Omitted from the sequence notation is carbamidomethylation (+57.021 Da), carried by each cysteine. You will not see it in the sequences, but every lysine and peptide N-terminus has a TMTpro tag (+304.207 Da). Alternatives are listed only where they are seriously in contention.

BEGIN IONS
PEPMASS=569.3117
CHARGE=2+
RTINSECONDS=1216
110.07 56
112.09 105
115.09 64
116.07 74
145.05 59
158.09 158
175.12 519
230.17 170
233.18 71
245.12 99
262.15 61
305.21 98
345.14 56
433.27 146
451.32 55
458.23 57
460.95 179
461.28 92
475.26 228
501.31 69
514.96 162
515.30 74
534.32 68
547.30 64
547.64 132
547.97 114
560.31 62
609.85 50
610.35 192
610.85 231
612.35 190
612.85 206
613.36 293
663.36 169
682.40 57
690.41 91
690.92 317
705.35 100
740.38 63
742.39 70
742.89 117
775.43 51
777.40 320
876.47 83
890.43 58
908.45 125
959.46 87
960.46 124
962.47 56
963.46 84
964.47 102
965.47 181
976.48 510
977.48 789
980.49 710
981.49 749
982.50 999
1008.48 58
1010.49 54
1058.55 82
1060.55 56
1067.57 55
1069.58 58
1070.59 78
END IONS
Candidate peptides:
1) QTENVSR (confidence 99%)
Molecular formula: C40[13C]7H81N13[15N]2O17
Monoisotopic mass: 1136.6110 Da
Precursor error: -1.9 ppm
Matched intensity: 21%
Cleavages seen: 6 of 6
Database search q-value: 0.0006
Order not shown by the fragments: none
Ion assignments: 175.12: y1, 262.15: y2, 475.26: y4, 705.35: y6, 433.27: b1, 534.32: b2, 663.36: b3, 777.40: b4, 876.47: b5, 158.09: y1-NH3, 245.12: y2-NH3, 458.23: y4-NH3, 560.31: precursor-H2O++, 112.09: Imm-R-NH3, 305.21: cleaved tag

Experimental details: Sample organism: Homo sapiens. Proteolytic enzyme: trypsin. Mass spectrometer Orbitrap Exploris 480, fragmentation HCD.